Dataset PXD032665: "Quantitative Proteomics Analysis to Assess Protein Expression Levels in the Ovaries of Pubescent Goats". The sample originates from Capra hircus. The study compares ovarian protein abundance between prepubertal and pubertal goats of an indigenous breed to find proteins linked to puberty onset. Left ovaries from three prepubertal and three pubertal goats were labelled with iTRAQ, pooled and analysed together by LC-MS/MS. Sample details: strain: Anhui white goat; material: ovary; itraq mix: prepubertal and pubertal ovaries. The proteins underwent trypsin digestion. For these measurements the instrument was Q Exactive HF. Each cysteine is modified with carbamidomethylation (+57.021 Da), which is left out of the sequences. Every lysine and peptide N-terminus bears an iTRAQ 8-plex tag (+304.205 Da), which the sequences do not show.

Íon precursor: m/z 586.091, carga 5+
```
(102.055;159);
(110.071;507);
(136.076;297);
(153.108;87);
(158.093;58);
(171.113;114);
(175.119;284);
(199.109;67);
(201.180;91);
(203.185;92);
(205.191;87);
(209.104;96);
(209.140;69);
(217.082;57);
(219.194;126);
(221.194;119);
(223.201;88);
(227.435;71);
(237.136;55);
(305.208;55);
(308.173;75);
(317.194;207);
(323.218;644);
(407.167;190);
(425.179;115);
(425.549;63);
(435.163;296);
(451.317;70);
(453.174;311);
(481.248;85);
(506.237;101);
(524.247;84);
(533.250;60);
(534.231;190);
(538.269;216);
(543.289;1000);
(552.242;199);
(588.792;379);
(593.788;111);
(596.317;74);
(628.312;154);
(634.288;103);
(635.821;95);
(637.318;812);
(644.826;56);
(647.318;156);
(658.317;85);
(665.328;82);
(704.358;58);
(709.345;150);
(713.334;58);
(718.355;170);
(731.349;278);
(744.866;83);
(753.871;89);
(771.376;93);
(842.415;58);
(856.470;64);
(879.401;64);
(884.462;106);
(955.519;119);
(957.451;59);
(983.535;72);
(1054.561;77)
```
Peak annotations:
175.119: y1
317.194: y3
543.289: y5
658.317: y6
481.248: y8 2+
538.269: y9 2+
588.792: y10 2+
637.318: y11 2+
718.355: b10 2+
753.871: b11 2+
158.093: y1-NH3
628.312: y11-H2O 2+
644.826: b9-H2O 2+
709.345: b10-H2O 2+
744.866: b11-H2O 2+
171.113: int(PT-CO)
199.109: int(PT)
209.104: int(AH)
209.140: int(HV-CO)
217.082: int(SE)
237.136: int(HV)
308.173: int(AHV)
533.250: int(NFRD)
731.349: int(PTNFRD)
102.055: imm E
110.071: imm H
136.076: imm Y
Ranking:
  EDAHVLYSSEAFPTNFRDPEAAR (probable)
Theoretical neutral mass: 2925.4200 Da; Explained intensity: 56%; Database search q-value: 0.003; From protein: Serpin domain-containing protein (LOC102174166, A0A452EWZ3); Protein's organism: Capra hircus; Residues whose order the peaks leave open: E1-E10, F16-R17, P19-E20